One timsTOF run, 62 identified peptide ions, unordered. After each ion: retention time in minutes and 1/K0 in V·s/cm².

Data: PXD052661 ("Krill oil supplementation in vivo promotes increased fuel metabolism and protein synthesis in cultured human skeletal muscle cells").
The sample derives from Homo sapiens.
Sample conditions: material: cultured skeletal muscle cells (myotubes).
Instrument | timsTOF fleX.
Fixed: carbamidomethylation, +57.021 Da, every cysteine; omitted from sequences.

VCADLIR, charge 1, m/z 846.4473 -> 1/K0 1.217, RT 16.3 min
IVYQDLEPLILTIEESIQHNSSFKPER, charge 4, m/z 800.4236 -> 1/K0 0.893, RT 59.3 min
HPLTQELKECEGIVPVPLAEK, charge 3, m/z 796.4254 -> 1/K0 0.891, RT 31.3 min
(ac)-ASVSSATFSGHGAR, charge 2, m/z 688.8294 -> 1/K0 0.930, RT 16.9 min
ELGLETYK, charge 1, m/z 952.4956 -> 1/K0 1.271, RT 18.8 min
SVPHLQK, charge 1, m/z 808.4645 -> 1/K0 1.166, RT 7.8 min
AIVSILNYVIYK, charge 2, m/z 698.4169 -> 1/K0 0.915, RT 51.2 min
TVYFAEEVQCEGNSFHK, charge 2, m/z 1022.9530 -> 1/K0 1.098, RT 25.8 min
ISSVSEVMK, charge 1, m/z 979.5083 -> 1/K0 1.269, RT 16.5 min
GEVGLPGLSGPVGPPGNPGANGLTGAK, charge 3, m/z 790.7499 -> 1/K0 0.892, RT 37.8 min
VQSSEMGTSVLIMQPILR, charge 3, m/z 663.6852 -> 1/K0 0.894, RT 44.9 min
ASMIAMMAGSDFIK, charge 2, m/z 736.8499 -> 1/K0 0.918, RT 42.7 min
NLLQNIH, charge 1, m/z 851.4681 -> 1/K0 1.224, RT 20.4 min
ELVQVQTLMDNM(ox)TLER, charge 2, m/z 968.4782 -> 1/K0 1.054, RT 37.2 min
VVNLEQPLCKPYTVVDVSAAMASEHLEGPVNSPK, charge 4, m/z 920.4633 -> 1/K0 1.027, RT 42.7 min
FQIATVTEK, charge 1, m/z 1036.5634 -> 1/K0 1.276, RT 21.0 min
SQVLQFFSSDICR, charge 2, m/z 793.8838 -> 1/K0 0.951, RT 39.1 min
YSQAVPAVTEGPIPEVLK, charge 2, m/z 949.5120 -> 1/K0 1.021, RT 38.3 min
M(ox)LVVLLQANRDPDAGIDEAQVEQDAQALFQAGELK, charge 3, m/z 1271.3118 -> 1/K0 1.061, RT 55.3 min
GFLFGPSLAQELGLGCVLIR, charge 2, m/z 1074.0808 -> 1/K0 1.121, RT 61.2 min
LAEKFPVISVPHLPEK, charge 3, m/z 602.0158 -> 1/K0 0.873, RT 32.6 min
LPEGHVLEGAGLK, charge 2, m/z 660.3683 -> 1/K0 0.883, RT 20.2 min
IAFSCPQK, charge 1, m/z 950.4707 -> 1/K0 1.266, RT 14.1 min
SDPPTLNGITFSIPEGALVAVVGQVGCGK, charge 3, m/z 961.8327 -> 1/K0 0.970, RT 59.7 min
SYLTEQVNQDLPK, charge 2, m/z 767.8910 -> 1/K0 0.928, RT 26.9 min
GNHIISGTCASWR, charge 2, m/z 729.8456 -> 1/K0 0.908, RT 15.5 min
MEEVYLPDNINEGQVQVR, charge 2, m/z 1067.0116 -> 1/K0 1.078, RT 33.8 min
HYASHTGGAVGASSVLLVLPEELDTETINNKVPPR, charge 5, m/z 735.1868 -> 1/K0 0.921, RT 41.3 min
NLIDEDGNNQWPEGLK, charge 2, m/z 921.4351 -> 1/K0 1.000, RT 32.2 min
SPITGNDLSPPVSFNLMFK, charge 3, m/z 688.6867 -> 1/K0 0.870, RT 51.5 min
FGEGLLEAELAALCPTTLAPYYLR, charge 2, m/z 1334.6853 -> 1/K0 1.248, RT 61.7 min
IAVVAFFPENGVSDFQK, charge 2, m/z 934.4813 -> 1/K0 1.008, RT 45.7 min
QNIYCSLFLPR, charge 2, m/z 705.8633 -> 1/K0 0.910, RT 37.7 min
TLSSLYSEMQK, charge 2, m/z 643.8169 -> 1/K0 0.868, RT 24.9 min
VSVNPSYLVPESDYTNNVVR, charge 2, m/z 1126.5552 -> 1/K0 1.130, RT 35.8 min
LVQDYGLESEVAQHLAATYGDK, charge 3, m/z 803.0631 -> 1/K0 0.882, RT 38.4 min
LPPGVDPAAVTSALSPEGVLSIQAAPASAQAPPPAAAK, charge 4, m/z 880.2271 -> 1/K0 1.024, RT 52.5 min
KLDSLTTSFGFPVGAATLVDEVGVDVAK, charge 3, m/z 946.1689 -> 1/K0 0.953, RT 55.7 min
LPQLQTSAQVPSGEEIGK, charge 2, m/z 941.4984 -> 1/K0 1.042, RT 27.6 min
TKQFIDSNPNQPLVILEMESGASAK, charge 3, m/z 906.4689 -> 1/K0 0.927, RT 40.4 min
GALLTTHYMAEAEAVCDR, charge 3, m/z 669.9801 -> 1/K0 0.862, RT 28.0 min
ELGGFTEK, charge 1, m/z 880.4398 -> 1/K0 1.238, RT 14.4 min
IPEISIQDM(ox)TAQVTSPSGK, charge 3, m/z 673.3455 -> 1/K0 0.897, RT 39.2 min
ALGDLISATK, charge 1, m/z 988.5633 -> 1/K0 1.274, RT 26.3 min
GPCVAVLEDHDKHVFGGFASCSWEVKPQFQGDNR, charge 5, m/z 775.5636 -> 1/K0 0.898, RT 33.8 min
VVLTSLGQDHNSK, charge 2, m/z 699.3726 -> 1/K0 0.909, RT 14.4 min
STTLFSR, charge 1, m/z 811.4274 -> 1/K0 1.188, RT 15.3 min
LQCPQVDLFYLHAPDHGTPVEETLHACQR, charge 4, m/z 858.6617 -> 1/K0 0.967, RT 35.0 min
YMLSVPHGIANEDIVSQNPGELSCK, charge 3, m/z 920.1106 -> 1/K0 0.921, RT 34.8 min
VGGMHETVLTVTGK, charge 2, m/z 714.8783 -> 1/K0 0.903, RT 18.5 min
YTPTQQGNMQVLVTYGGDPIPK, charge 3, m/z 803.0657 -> 1/K0 0.936, RT 35.8 min
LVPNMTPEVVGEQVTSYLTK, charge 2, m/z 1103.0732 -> 1/K0 1.118, RT 49.3 min
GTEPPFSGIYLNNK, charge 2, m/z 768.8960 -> 1/K0 0.936, RT 31.2 min
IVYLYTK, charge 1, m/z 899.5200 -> 1/K0 1.265, RT 19.7 min
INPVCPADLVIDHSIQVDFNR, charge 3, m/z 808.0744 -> 1/K0 0.867, RT 44.1 min
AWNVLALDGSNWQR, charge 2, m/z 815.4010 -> 1/K0 0.953, RT 41.1 min
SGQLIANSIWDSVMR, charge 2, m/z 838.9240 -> 1/K0 0.972, RT 46.9 min
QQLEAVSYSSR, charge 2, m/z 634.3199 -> 1/K0 0.856, RT 14.7 min
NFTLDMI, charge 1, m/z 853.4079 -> 1/K0 1.229, RT 46.8 min
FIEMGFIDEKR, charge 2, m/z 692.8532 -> 1/K0 0.937, RT 29.2 min
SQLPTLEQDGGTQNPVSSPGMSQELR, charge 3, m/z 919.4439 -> 1/K0 0.899, RT 31.4 min
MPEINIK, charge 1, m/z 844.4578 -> 1/K0 1.219, RT 21.5 min